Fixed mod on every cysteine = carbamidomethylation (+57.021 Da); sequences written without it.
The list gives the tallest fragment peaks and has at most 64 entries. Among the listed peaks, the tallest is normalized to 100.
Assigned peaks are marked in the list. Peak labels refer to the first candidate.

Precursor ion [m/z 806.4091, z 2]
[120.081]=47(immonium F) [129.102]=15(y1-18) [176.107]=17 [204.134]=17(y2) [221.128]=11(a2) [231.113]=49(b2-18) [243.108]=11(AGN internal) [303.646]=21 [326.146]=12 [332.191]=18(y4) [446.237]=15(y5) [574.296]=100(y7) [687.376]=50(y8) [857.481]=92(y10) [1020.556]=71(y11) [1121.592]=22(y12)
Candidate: FTAGNTYGLIGANGAGK
Estimated confidence: 99%
PTMs: none
Error: -1.0 ppm
Intensity explained: 91%
Protein's organism: Streptococcus mutans
Observed mass: 1610.804 Da
Residues the ladder does not order: F1-N5, G8-L9, G11-A12, G14-A15, G16-K17

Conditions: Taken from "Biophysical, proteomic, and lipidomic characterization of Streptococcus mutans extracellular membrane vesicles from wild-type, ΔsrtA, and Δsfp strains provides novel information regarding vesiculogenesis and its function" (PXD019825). Species sampled: Streptococcus mutans serotype C. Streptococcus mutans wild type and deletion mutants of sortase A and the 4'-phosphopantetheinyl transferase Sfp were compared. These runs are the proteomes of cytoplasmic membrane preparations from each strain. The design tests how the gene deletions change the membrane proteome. Experimental condition: material: cytoplasmic membrane; medium: Terleckyj defined medium; genotype: sfp deletion. Digestion enzyme: trypsin. Data were collected on Q Exactive HF.